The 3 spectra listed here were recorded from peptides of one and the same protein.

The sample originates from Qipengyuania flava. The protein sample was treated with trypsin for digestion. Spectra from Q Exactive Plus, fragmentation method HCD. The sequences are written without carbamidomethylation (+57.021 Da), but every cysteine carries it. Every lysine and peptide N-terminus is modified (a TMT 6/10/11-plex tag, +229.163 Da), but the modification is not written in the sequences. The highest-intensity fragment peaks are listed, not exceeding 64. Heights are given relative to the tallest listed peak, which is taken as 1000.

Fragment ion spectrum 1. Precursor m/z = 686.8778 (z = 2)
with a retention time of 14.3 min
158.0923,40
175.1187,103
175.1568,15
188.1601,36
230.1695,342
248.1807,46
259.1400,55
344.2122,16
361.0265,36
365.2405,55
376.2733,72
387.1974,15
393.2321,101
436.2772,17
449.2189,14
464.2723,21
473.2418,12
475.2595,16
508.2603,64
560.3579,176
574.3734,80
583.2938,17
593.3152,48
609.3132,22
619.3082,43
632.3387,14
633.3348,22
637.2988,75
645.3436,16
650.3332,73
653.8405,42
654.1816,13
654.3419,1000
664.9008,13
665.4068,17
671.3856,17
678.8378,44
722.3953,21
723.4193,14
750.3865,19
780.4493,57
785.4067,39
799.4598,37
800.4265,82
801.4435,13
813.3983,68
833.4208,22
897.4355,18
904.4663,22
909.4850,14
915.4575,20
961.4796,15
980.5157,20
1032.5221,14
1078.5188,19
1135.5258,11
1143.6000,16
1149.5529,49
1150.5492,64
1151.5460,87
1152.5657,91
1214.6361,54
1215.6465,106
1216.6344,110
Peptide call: YAEGYPSK
Probability: 0.99
Annotated peaks: 230.17 = tag ion | 365.24 = a1 | 376.27 = y1 | 393.23 = b1 | 436.28 = a2 | 464.27 = b2 | 560.36 = y3 | 593.32 = b3 | 650.33 = b4 | 723.42 = y4 | 780.45 = y5 | 813.40 = b5 | 909.49 = y6 | 980.52 = y7

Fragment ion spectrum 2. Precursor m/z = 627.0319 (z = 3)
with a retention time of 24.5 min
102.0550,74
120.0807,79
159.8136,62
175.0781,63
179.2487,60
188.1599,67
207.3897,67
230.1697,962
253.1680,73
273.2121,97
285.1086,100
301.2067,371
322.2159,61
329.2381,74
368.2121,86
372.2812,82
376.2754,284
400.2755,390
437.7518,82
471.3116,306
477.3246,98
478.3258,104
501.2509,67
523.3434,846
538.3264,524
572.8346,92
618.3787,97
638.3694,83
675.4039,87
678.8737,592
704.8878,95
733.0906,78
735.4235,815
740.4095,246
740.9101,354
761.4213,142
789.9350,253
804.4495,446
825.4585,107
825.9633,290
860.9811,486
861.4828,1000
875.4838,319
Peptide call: AVAFGEALRPDFK
Probability: 0.99
Annotated peaks: 102.06 = immonium E | 120.08 = immonium F | 230.17 = tag ion | 273.21 = a1 | 301.21 = b1 | 368.21 = y4++ | 372.28 = a2 | 376.28 = y1 | 400.28 = b2 | 437.75 = y5-NH3++ | 471.31 = b3 | 523.34 = y2 | 538.33 = y7++ | 572.83 = b9++ | 618.38 = b4 | 638.37 = y3 | 675.40 = b5 | 678.87 = b11++ | 704.89 = y10++ | 735.42 = y4 | 740.41 = y11++ | 740.91 = y11++ isotope | 789.94 = y12++ | 804.45 = b6 | 875.48 = b7

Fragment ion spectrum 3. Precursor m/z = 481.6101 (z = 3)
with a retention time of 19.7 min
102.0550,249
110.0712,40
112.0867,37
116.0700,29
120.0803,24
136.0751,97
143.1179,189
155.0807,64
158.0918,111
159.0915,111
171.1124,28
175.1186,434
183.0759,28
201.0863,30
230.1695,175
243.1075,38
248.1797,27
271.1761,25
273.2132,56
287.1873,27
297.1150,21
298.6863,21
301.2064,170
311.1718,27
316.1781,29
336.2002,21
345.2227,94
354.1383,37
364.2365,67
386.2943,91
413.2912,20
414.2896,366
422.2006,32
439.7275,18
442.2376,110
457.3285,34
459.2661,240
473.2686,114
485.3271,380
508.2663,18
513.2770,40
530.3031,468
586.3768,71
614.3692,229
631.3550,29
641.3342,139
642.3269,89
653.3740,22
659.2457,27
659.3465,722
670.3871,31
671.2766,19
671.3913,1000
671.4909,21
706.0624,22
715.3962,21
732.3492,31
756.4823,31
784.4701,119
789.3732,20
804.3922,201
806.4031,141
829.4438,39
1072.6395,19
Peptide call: ALAEGIEANGLR
Probability: 0.99
Annotated peaks: 102.06 = immonium E | 112.09 = immonium R-NH3 | 143.12 = GI-CO internal | 158.09 = y1-NH3 | 171.11 = GI internal | 175.12 = y1 | 183.08 = AE-H2O internal | 201.09 = AE internal | 230.17 = tag ion | 243.11 = ANG internal | 271.18 = y2-NH3 | 273.21 = a1 | 301.21 = b1 | 345.22 = y3 | 386.29 = a2 | 414.29 = b2 | 442.24 = y4-NH3 | 457.33 = a3 | 459.27 = y4 | 485.33 = b3 | 513.28 = y5-NH3 | 530.30 = y5 | 586.38 = a4 | 614.37 = b4 | 641.33 = y6-H2O | 653.37 = b5-H2O | 659.35 = y6 | 671.39 = b5 | 756.48 = a6 | 784.47 = b6 | 829.44 = y8

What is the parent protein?
Serine hydroxymethyltransferase (glyA, A0A5P6NEJ3).

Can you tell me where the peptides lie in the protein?
YAEGYPSK (68-75), AVAFGEALRPDFK (285-297), ALAEGIEANGLR (309-320).

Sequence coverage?
The peptides include 33 of the 437 residues of the protein (8%).